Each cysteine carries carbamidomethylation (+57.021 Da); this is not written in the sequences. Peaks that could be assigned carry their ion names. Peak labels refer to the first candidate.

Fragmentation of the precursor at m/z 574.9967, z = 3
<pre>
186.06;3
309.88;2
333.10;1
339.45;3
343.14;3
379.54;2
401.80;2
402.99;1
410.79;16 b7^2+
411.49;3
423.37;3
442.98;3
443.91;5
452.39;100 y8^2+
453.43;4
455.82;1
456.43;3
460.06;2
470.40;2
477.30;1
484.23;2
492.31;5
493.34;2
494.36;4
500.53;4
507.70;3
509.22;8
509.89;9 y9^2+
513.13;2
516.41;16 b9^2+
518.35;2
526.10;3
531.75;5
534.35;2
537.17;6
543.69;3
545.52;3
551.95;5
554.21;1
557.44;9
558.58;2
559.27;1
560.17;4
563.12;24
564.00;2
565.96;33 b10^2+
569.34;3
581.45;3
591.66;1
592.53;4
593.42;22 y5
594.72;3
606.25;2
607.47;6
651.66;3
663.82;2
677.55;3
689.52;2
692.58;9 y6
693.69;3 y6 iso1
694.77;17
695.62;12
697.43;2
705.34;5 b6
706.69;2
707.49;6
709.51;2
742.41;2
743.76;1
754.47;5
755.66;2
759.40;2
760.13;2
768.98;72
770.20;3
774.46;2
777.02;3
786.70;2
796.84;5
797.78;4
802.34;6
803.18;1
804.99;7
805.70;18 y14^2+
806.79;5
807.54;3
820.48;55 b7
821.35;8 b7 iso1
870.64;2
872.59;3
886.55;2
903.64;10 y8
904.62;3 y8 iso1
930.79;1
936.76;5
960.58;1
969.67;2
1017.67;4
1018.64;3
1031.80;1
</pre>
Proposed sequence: IPEHDLDPNVTIILK[+6.0201] (high, 99%)
Formula: C72[13C]6H129N19O24 | Calculated monoisotopic mass: 1721.9659 Da | Mass error: +1.4 ppm | Neutral mass: 1721.968 Da | Residues the ladder does not order: P2-L6, P8-N9, T11-K15

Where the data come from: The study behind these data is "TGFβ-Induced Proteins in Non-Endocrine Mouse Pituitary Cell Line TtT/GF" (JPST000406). This sample is of Mus musculus origin. The protease used was trypsin. The measurements were made on LTQ Orbitrap. Low-resolution MS/MS; allow 0.5 m/z on fragment masses.